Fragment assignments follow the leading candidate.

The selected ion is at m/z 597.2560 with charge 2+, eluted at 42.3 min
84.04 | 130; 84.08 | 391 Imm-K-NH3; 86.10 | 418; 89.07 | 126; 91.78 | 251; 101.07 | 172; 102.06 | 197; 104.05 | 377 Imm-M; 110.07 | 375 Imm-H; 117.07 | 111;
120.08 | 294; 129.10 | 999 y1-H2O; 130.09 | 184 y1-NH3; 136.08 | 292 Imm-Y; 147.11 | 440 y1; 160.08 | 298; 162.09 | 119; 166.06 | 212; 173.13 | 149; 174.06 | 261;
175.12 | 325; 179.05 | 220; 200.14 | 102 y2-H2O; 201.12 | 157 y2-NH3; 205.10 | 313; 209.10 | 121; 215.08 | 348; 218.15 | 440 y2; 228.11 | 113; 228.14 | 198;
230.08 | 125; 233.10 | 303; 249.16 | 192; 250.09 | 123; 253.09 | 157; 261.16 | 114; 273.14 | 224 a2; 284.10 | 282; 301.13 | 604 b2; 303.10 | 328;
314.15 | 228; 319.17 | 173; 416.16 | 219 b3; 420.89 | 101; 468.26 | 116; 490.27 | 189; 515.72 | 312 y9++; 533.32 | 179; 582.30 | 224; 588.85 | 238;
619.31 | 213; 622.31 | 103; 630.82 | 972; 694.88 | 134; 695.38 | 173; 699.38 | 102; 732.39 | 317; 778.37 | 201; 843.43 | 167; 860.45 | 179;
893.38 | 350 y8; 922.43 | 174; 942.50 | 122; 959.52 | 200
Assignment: YHDWGAMDAK
ID confidence: secure
Modifications: none; Chemical formula: C53H72N14O16S; Explained intensity: 34%; Bonds covered: 5 of 9; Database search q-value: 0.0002; Protein's organism: Mus musculus; Measured neutral mass: 1192.497 Da

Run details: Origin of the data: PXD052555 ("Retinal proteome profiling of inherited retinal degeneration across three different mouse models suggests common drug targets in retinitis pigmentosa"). The sample analysed here came from Mus musculus. Recorded for this sample: material: retina; genotype: Pde6b rd10 homozygous; health: retinitis pigmentosa model; time: postnatal day 38; setting: dark rearing to postnatal day 28, then cyclic light rearing for 9 days; sex: male. Enzyme used for proteolysis: trypsin. Fragmentation: HCD; instrument: Q Exactive.